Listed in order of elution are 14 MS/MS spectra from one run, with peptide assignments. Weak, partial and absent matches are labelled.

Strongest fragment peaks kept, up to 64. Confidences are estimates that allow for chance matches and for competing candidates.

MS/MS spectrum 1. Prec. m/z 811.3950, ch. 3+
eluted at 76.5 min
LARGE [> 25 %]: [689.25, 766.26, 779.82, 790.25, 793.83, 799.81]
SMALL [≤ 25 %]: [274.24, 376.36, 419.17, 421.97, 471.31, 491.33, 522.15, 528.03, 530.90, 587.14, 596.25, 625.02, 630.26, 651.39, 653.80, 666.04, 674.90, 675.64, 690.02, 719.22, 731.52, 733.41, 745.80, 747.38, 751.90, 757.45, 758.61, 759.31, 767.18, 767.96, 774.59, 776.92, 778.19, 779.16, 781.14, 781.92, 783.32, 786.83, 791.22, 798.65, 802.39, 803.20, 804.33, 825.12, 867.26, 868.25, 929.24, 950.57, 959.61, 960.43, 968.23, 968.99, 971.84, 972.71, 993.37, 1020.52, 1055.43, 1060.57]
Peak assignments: y1 +K[TMT6plex] 376.36; y2 +D 491.33; y3 +C[Carbamidomethyl] 651.39; y4 +D 766.26; y5 +T 867.26; y6 +T 968.23; y7 +S 1055.43; y12^2+ 786.83; b6 759.31; b8 +TV 959.61; b9 +T 1060.57; b9^2+ 530.90; b10^2+ +M 596.25; b11^2+ +D 653.80; b12^2+ +A 689.25; b14^2+ +ST 783.32; b14-18^2+ 774.59; b15-18^2+ 825.12; y4 13C 767.18; y5 13C 868.25; b8 13C 960.43
Assignment: [TMT6plex]-TATAGQTVTMDASTTDC[Carbamidomethyl]DK[TMT6plex] (confidence 0.90)

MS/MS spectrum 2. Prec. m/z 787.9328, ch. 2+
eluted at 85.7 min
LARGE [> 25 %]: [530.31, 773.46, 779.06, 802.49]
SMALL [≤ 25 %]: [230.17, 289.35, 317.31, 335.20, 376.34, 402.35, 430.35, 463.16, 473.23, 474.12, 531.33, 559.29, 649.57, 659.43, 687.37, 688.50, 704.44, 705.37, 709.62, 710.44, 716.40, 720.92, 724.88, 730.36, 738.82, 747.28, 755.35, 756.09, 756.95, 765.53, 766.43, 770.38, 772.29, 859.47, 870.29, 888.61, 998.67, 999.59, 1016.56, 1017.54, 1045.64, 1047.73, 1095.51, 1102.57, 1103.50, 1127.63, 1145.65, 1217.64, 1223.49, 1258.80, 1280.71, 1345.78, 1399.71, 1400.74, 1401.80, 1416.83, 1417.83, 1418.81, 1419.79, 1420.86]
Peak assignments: y1 +K[TMT6plex] 376.34; y2 +P 473.23; y3 +G 530.31; y4 +W 716.40; y5 +G 773.46; y6 +N[Deamidated] 888.61; y7 +Q 1016.56; y8 +E 1145.65; y9 +I 1258.80; b1 +[TMT6plex]-S 317.31; b2 +I 430.35; b3 +E 559.29; b4 +Q 687.37; b5 +N[Deamidated] 802.49; b6 +G 859.47; b7 +W 1045.64; b8 +G 1102.57; y7-17 999.59; y8-18 1127.63; a2 402.35; a4 659.43; a7 1017.54; parent-18^2+ 779.06; y2 13C 474.12; b4 13C 688.50; b8 13C 1103.50
Assignment: [TMT6plex]-SIEQN[Deamidated]GWGPK[TMT6plex] (confidence 0.99)

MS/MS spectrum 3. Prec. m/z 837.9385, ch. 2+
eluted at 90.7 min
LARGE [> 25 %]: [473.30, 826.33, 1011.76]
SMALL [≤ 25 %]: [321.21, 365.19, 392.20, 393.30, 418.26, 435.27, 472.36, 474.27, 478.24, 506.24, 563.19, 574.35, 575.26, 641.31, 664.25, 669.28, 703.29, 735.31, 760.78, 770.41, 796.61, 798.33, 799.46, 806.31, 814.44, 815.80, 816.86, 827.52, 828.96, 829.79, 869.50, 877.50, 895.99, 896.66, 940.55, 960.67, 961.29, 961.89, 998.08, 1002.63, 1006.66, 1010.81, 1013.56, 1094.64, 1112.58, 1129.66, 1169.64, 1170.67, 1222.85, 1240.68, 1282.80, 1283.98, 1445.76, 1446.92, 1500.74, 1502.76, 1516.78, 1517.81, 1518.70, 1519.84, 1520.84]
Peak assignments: y3 +PYR 435.27; y5 +TQ 664.25; y6 +A 735.31; y7 +A 806.31; y8 +A 877.50; y9 +E 1006.66; y10 +Y 1169.64; y11 +L 1282.80; b1 +[TMT6plex]-Y 393.30; b2 +L 506.24; b3 +Y 669.28; b4 +E 798.33; b5 +A 869.50; b6 +A 940.55; b7 +A 1011.76; b8 +T 1112.58; b9 +Q 1240.68; b11 +PY 1500.74; y3-17 418.26; b8-18 1094.64; b9-18 1222.85; a1 365.19; a4 770.41; parent-18^2+ 828.96; b4 13C 799.46; y10 13C 1170.67; y11 13C 1283.98
Assignment: [TMT6plex]-YLYEAAATQPYR (confidence 0.99)

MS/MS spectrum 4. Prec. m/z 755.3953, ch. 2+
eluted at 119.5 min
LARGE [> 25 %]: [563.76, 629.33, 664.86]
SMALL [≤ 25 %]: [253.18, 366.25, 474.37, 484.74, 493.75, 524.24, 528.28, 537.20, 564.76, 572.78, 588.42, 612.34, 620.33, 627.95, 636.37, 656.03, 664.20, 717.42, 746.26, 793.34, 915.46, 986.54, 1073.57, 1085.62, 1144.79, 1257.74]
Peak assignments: y2 +AY 253.18; y3 +I 366.25; y8 793.34; b4 717.42; b6 +PT 915.46; b7 +A 986.54; b8 +S 1073.57; b9 +A 1144.79; b9^2+ 572.78; b10 +I 1257.74
Assignment: [TMT6plex]-MINEPTASAIAY (confidence 0.90)

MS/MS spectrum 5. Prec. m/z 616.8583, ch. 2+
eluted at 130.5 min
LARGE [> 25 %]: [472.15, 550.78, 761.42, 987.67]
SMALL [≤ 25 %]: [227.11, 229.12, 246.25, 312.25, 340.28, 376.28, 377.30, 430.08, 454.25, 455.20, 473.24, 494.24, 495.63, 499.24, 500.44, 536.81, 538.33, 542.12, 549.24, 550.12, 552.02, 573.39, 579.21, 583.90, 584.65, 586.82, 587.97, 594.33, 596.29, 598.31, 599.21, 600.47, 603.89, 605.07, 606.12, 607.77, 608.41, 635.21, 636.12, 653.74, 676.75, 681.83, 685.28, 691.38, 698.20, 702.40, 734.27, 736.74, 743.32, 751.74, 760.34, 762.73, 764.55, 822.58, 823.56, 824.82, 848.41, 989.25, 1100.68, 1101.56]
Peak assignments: y4 472.15; y5 +Y 635.21; y6 +V 734.27; b3 +[TMT6plex]-LGV 499.24; b4 +V 598.31; b5 +Y 761.42; b7 +PE 987.67; b8 +I 1100.68; y4-18 454.25; y4-17 455.20; parent-18^2+ 607.77; y4 13C 473.24; b3 13C 500.44; b4 13C 599.21; y5 13C 636.12; b8 13C 1101.56
Assignment: [TMT6plex]-LGVVYPEIN (confidence 0.99)

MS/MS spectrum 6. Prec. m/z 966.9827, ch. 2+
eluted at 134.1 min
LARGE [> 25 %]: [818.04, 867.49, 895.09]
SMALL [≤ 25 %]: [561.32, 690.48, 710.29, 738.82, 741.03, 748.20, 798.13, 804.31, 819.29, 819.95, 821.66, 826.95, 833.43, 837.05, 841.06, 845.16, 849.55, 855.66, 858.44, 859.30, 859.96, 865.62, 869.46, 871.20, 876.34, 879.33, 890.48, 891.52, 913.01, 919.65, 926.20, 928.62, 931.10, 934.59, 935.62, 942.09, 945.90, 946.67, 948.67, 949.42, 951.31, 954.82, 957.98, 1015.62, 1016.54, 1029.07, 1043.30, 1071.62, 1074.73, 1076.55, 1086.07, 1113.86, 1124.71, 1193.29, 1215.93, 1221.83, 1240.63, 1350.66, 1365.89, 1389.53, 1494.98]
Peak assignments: y8 859.30; b5 748.20; b6 +A 819.29; b7 +A 890.48; b9 +AL 1074.73; b10 +M[Oxidation] 1221.83; b11 +E 1350.66; parent-18^2+ 957.98
Assignment: [TMT6plex]-FLGNSAAALM[Oxidation]EGSGTVY (confidence 0.70)

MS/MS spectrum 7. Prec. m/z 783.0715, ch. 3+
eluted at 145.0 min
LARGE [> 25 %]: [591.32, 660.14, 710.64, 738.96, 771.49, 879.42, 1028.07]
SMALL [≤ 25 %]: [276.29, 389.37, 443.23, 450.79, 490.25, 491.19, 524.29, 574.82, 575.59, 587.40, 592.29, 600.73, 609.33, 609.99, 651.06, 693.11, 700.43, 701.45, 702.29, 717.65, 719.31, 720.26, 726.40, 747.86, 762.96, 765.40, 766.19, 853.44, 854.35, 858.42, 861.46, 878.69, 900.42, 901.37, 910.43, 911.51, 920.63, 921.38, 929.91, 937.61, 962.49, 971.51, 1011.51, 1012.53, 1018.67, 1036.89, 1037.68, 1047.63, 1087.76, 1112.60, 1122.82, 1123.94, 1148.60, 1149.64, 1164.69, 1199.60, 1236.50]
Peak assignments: y2 +TR 276.29; y3 +I 389.37; y4 +T 490.25; y5 +T 591.32; y7 +N[Deamidated]F 853.44; y8 +G 910.43; y9 +T 1011.51; y10 +T 1112.60; y11 +S 1199.60; y12^2+ +T 651.06; b4 587.40; b5 +L 700.43; b6 +A 771.49; b7 +E 900.42; b8 +F 1047.63; b9 +T 1148.60; b9^2+ 574.82; b13^2+ 747.86; b15^2+ +N[Deamidated]F 879.42; b16^2+ +T 929.91; b18^2+ +TI 1036.89; b10-18^2+ 609.33; b12-18^2+ 710.64; b13-18^2+ 738.96; y4 13C 491.19; y5 13C 592.29; y7 13C 854.35; b7 13C 901.37; y9 13C 1012.53
Assignment: [TMT6plex]-GSNVLAEFTSTTGN[Deamidated]FTTITR (confidence 0.80)

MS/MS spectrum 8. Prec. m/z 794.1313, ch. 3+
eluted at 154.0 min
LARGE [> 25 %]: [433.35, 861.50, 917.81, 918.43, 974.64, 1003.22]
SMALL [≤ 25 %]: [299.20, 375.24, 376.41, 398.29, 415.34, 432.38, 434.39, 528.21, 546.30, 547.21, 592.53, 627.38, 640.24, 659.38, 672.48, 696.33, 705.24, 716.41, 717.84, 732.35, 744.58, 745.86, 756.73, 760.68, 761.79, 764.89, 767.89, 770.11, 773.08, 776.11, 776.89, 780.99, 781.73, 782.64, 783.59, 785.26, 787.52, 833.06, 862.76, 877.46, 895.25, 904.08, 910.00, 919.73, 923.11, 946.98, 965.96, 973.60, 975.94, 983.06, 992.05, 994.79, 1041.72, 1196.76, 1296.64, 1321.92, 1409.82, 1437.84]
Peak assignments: y1 +K[TMT6plex] 376.41; y2 +G 433.35; y3 +L 546.30; y4 +I 659.38; y5 +G 716.41; b14^2+ 705.24; b15^2+ +L 761.79; b17^2+ +AA 833.06; b18^2+ +G 861.50; b19^2+ +I 918.43; b20^2+ +L 974.64; b21^2+ +G 1003.22; y2-18 415.34; y2 13C 434.39; y3 13C 547.21
Assignment: NAIVTQGNEQLGAILAAGILGK[TMT6plex] (confidence 0.99)

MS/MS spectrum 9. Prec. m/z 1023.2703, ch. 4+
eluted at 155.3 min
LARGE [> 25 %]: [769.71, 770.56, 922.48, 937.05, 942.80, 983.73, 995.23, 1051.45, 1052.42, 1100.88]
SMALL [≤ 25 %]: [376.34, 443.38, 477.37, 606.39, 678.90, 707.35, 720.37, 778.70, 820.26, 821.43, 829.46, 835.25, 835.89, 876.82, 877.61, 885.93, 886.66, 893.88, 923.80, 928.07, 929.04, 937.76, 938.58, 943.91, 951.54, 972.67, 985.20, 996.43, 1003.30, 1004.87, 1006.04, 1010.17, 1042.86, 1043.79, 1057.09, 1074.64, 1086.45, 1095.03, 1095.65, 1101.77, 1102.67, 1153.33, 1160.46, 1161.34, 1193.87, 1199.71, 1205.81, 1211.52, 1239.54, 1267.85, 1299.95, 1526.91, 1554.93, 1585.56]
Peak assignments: y1 +K[TMT6plex] 376.34; y2 +T 477.37; y3 +E 606.39; y4 +T 707.35; y5 +N 821.43; y6 +T 922.48; y15^2+ 937.05; y16^2+ +A 972.67; y18^2+ +GT 1051.45; y19^2+ +S 1095.03; y20^2+ +M 1160.46; y21^2+ +T 1211.52; y22^2+ +L 1267.85; b3 +[TMT6plex]-AAA 443.38; b8 983.73; b10 +PL 1193.87; b17^2+ 995.23; b21^2+ 1153.33; b20-18^2+ 1100.88
Assignment: [TMT6plex]-AAAPENSLPLYTVLTMSGTASEYNN[Deamidated]GSVVTNTETK[TMT6plex] (confidence 0.80); [TMT6plex]-AAAPENSLPLYTVLTMSGTASEYN[Deamidated]NGSVVTNTETK[TMT6plex] (confidence 0.15)

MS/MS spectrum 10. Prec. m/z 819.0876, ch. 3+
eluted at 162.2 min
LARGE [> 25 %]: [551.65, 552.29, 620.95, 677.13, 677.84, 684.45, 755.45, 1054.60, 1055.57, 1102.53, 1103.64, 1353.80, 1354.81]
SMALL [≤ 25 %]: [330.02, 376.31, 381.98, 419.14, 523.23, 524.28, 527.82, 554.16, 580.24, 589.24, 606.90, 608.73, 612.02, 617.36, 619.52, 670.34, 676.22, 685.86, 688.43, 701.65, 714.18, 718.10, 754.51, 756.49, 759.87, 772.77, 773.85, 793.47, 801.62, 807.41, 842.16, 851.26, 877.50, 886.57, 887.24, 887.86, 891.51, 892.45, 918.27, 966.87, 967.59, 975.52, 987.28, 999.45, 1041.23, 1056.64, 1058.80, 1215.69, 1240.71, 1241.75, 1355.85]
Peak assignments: nothing assigned
Assignment: unknown

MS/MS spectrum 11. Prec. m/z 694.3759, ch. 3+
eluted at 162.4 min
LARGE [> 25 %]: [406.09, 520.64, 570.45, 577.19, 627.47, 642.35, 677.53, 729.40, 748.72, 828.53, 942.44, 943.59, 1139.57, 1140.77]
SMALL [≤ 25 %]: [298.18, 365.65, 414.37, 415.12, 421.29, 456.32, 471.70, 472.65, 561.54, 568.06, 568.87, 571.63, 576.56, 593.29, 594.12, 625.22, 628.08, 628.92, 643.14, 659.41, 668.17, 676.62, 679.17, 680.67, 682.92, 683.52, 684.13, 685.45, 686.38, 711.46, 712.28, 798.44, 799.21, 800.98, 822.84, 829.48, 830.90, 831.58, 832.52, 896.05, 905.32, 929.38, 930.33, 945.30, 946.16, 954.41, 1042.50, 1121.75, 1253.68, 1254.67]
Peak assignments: y3 +FVR 421.29; y6 +TQ[Deamidated]F 798.44; y7 +M 929.38; y8 +I 1042.50; y9 +P 1139.57; y9^2+ 570.45; y10 +N 1253.68; y10^2+ 627.47; b2 +[TMT6plex]-AL 414.37; b5 +PMS 729.40; b6 +V 828.53; b7 +N 942.44; b8^2+ +P 520.64; b9^2+ +I 577.19; b13^2+ 830.90; b15^2+ +FV 954.41; b9-18^2+ or y4 568.06; b4 or b10^2+ 642.35; b5-18 or y12-18^2+ 711.46; b6 13C 829.48; y7 13C 930.33; b7 13C 943.59
Assignment: [TMT6plex]-ALPMSVNPIMTQ[Deamidated]FFVR (confidence 0.95)

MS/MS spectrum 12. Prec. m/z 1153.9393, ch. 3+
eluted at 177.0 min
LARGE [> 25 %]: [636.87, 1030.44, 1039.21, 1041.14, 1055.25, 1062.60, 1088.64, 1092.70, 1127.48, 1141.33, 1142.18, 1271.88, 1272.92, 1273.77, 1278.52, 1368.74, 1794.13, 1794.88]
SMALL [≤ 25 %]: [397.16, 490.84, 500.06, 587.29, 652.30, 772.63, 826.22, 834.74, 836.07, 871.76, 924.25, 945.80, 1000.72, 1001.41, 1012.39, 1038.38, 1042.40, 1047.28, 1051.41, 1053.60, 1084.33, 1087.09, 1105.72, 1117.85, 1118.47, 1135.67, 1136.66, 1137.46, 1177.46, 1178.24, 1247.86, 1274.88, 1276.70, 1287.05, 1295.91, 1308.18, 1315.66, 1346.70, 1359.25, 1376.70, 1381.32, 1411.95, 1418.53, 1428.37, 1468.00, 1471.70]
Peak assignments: y5 587.29; y11^2+ 636.87; y15^2+ 834.74; y20^2+ 1092.70; y21^2+ +V 1142.18; y24^2+ +FYV 1346.70; b9 1177.46; b10 +V 1276.70; b16^2+ 945.80; b18^2+ +QG 1038.38; y12-17 1368.74; y19-18^2+ 1055.25; b11-18 1315.66; b17-18^2+ 1000.72; b22-18^2+ 1271.88; b25-18^2+ 1428.37; y11 or y23^2+ 1272.92
Assignment: [TMT6plex]-GVIPDGFYVVGDTENPQGLPFQQ[Deamidated]AIIEAVR (confidence 0.15); [TMT6plex]-GVIPDGFYVVGDTENPQGLPFQ[Deamidated]QAIIEAVR (confidence 0.10); [TMT6plex]-GVIPDGFYVVGDTEN[Deamidated]PQGLPFQQAIIEAVR (confidence 0.10)

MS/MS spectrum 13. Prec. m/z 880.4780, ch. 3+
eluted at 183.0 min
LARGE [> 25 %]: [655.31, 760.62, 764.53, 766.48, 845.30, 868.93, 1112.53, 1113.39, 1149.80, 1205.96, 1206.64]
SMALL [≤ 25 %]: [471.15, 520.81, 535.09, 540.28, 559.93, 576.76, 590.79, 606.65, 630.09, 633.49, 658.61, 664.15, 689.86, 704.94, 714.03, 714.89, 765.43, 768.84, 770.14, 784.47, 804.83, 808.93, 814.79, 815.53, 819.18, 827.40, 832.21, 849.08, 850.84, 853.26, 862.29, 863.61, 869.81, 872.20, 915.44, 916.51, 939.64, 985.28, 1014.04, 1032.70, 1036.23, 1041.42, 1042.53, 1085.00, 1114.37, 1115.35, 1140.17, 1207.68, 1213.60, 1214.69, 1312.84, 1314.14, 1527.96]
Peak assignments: y11 1112.53; y12 +T 1213.60; y13 +V 1312.84; b7 939.64; b8^2+ +T 520.81; b12^2+ 714.03; b13 +T 1527.96; b13^2+ 764.53; b22^2+ 1205.96; b12-18^2+ 704.94; b21-18^2+ 1140.17; y11 13C 1113.39
Assignment: [TMT6plex]-ADLILIATGTEVTPC[Carbamidomethyl]VEAAAALPN (confidence 0.60)

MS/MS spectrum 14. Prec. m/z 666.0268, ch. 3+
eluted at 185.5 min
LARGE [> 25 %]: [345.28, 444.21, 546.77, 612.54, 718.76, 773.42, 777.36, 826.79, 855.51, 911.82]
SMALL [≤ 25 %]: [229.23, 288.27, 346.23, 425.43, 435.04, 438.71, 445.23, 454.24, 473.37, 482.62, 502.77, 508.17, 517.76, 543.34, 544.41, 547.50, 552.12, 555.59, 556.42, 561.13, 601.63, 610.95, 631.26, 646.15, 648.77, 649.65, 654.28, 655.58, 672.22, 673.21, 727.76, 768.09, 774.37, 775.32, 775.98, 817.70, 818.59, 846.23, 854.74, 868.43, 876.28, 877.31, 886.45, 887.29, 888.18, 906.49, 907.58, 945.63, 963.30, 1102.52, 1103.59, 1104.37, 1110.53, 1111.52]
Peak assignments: y2 +IR 288.27; y3 +G 345.28; y4 +V 444.21; y5 +V 543.34; y7 +TE 773.42; y8 +L 886.45; b4 646.15; b5 +M 777.36; b6 +V 876.28; b7 +S 963.30; b8 +F 1110.53; b9^2+ +L 612.54; b13^2+ 826.79; b14^2+ +G 854.74; b15^2+ +I 911.82; y10-17 1103.59; b8-18^2+ 546.77; y10-18^2+ or y10-17^2+ 552.12; y6-18 or b10-18^2+ 654.28; y4 13C 445.23; y5 13C 544.41; y7 13C 774.37; b6 13C 877.31; y8 13C 887.29
Assignment: [TMT6plex]-ETAN[Deamidated]MVSFLTEVVGIR (confidence 0.90)

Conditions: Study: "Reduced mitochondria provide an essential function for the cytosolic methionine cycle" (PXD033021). Sample from Paratrimastix pyriformis. Conditions of this sample: material: cells; tmt channels: differential centrifugation subcellular fractions (LOPIT). Protease for the digest: trypsin. How were the spectra acquired? On Orbitrap Fusion, using CID. The fragment scans are low resolution (about ±0.5 m/z).